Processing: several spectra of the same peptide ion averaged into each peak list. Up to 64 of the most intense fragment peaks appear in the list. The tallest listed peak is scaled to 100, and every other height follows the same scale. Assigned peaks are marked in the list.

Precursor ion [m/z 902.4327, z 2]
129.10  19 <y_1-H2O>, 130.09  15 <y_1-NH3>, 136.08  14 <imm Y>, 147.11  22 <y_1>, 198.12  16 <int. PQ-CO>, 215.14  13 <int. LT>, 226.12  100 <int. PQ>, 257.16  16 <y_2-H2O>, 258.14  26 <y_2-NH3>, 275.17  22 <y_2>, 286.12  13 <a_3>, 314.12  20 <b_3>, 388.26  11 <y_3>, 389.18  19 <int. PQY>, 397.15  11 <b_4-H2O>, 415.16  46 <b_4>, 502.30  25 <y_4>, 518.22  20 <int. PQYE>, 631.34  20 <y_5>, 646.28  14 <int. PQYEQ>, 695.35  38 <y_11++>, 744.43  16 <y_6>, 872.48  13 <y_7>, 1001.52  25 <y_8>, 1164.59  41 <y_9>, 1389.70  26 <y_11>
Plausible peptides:
#1 C(+39.99)GLTPQYEQLENIQK	0.99
Calculated monoisotopic mass: 1802.8509 Da
Explained intensity: 100%
Cleavages seen: 11 of 14
Source protein: Thioredoxin/glutathione peroxidase BtuE (btuE, P06610)
Position in protein: 37-51
Order not shown by the fragments: C1-L3, P5-Q6

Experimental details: The sample under study is from Escherichia coli. Precursors were fragmented using HCD.